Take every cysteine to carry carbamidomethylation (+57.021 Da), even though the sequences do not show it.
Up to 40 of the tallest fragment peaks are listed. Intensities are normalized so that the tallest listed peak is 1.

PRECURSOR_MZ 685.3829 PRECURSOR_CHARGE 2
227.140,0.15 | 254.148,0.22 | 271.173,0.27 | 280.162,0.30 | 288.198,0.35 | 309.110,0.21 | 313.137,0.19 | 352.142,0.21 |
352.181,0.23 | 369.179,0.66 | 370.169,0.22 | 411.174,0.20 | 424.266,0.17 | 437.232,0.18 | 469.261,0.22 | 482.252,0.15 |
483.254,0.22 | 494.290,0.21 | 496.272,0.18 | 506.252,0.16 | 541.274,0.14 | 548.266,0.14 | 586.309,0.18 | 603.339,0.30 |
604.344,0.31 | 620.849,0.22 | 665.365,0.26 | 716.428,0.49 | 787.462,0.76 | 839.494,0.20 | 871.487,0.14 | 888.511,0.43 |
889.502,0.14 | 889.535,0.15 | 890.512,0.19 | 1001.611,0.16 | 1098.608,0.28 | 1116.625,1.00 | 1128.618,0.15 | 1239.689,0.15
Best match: [Delta:H(2)C(2)]-NIDLTAIISDLR, high
PTMs: an acetaldehyde adduct on the N-terminus; Mass error: -7.3 ppm; Share of listed intensity explained: 53%
Marked peaks:
254.148	b2
271.173	y2-NH3
288.198	y2
352.142	b3-NH3
369.179	b3
482.252	b4
586.309	y5-NH3
603.339	y5
716.428	y6
787.462	y7
871.487	y8-NH3
888.511	y8
1001.611	y9
1098.608	y10-H2O
1116.625	y10

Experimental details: Species of origin: Mus musculus. Sperm lysed in 8 M urea with protease inhibitors, sonicated, BCA-quantified, trypsin-digested, TMT-labelled; UPLC coupled to timsTOF Pro; MaxQuant search against UniProt mouse. Proteolytic enzyme: trypsin. Mass spectrometer used: timsTOF Pro. Fragments with a clear isotope pattern were recalculated as singly charged ions.